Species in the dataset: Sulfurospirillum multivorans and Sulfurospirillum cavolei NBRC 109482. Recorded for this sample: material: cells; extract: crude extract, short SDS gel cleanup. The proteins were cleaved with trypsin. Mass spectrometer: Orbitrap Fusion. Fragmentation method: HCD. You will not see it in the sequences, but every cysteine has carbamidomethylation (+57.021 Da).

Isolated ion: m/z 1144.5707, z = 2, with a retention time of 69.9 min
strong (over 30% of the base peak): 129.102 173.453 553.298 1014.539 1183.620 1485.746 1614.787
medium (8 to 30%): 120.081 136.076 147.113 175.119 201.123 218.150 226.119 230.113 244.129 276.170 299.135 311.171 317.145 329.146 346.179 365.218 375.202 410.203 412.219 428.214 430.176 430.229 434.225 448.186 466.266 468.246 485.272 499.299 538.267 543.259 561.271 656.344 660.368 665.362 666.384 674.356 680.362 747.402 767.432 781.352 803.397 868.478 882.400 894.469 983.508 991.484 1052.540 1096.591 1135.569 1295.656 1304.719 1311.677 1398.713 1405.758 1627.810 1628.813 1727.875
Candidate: ISQTMLESSQSLDTTLSTFKA - confident
Modifications: none; Elemental formula: C97H162N24O37S; Error: +0.7 ppm; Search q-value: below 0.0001; Organism: Sulfurospirillum multivorans; Neutral mass: 2287.127 Da; Stretches of unproven order: I1-S2, Q3-T4, K20-A21
What each peak is: 218.150 y2 | 365.218 y3 | 466.266 y4 | 553.298 y5 | 666.384 y6 | 767.432 y7 | 868.478 y8 | 983.508 y9 | 1096.591 y10 | 1183.620 y11 | 1311.677 y12 | 656.344 y12++ | 1398.713 y13 | 1485.746 y14 | 1614.787 y15 | 1727.875 y16 | 201.123 b2 | 430.229 b4 | 561.271 b5 | 674.356 b6 | 803.397 b7 | 311.171 b3-H2O | 412.219 b4-H2O | 543.259 b5-H2O | 1135.569 p-H2O++ | 230.113 int QT | 276.170 int FK | 299.135 int SQT-H2O | 317.145 int SQT | 346.179 int TML | 448.186 int SQTM | 120.081 Imm-F
Another precursor seems to contribute: FFDKNETPSTIDVIFVTADK (2+, m/z 1144.08): 147.113 y1 | 434.225 y4 | 538.267 b4 | 680.362 y6 | 781.352 b6 | 882.400 b7 | 1405.758 y13